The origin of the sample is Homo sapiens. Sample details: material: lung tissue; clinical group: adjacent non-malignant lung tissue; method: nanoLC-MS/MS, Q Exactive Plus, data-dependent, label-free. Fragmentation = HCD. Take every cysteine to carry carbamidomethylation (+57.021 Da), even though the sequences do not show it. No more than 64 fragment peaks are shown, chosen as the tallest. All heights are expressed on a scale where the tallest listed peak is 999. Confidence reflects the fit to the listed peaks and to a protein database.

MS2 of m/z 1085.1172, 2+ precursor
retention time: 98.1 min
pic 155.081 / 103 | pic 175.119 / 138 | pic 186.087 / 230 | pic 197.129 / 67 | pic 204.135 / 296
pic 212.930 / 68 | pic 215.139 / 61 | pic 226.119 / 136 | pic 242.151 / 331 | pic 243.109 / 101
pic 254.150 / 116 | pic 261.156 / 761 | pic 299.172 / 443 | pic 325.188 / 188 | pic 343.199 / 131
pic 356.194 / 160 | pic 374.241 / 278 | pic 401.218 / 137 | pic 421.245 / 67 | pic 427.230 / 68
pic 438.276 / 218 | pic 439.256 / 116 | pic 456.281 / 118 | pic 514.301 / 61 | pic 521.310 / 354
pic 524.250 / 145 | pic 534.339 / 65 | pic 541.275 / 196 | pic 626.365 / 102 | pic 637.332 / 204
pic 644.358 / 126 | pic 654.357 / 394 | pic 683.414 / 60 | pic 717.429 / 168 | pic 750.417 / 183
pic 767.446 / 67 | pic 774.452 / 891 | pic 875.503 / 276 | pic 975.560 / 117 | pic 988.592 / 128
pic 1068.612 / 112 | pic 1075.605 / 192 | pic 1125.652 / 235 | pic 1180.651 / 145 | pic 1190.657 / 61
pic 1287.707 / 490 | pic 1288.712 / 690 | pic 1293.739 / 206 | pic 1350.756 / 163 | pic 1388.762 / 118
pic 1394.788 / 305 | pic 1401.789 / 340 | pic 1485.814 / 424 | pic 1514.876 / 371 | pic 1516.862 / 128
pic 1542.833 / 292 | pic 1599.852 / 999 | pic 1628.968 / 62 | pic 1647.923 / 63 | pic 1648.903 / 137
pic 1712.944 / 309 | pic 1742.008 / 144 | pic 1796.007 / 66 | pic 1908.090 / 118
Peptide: NALQNIILYHLTPGVFIGKG at M+1 (90%)
Modified residues: none
Calculated mass: 2167.2154 Da
Explained intensity: 64%
Protein: Periostin (POSTN, Q15063)
Taxon: Homo sapiens
Stretches of unproven order: N1-A2, P13-V15, K19-G20
Ion assignments: {"155.081": "int(PG)", "186.087": "b2", "197.129": "int(LT-H2O)", "204.135": "y2", "215.139": "int(LT)", "242.151": "int(LQ)", "243.109": "int(QN)", "254.150": "int(PGV)", "261.156": "y3", "299.172": "b3", "356.194": "int(LQN)", "374.241": "y4", "401.218": "int(PGVF)", "427.230": "b4", "514.301": "int(PGVFI)", "521.310": "y5", "524.250": "b5-NH3", "541.275": "b5", "626.365": "a6", "637.332": "b6-NH3", "654.357": "b6", "750.417": "b7-NH3", "767.446": "b7", "774.452": "y8", "875.503": "y9", "988.592": "y10", "1075.605": "precursor-H2O 2+", "1125.652": "y11", "1180.651": "b10", "1288.712": "y12", "1293.739": "b11", "1394.788": "b12", "1401.789": "y13", "1514.876": "y14", "1647.923": "b15", "1742.008": "y16", "1908.090": "b17"}